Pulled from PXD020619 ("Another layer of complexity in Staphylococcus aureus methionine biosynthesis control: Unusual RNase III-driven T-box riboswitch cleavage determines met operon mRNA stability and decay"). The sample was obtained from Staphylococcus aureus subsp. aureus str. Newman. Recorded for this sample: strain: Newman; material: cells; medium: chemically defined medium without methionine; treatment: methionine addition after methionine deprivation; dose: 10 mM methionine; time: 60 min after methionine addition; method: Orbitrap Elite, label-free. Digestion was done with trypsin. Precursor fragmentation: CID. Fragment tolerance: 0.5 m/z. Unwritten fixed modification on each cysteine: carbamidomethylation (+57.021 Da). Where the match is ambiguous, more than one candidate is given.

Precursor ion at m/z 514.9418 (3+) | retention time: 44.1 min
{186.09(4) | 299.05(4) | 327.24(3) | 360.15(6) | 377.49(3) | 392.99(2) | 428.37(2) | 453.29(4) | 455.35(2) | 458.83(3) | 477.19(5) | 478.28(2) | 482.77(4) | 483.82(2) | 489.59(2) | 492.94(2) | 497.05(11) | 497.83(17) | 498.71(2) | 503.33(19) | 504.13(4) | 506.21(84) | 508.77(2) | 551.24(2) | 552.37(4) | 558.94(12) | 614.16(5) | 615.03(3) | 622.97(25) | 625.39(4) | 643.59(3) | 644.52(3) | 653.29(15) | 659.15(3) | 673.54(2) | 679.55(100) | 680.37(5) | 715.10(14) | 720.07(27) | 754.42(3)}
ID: NALQAEDKGIDQLK [very strong, 99%]
Calculated mass: 1541.8049 Da; Precursor error: -0.9 ppm; Backbone bonds with an ion: 6 of 13; From protein: Dynamin N-terminal domain-containing protein (NWMN_1351, A0A0H3KGG7); Protein positions: 846-859
What each peak is:
y4	503.33
y8^2	458.83
y10^2	558.94
y11^2	622.97
y12^2	679.55
y13^2	715.10
b2	186.09
b3	299.05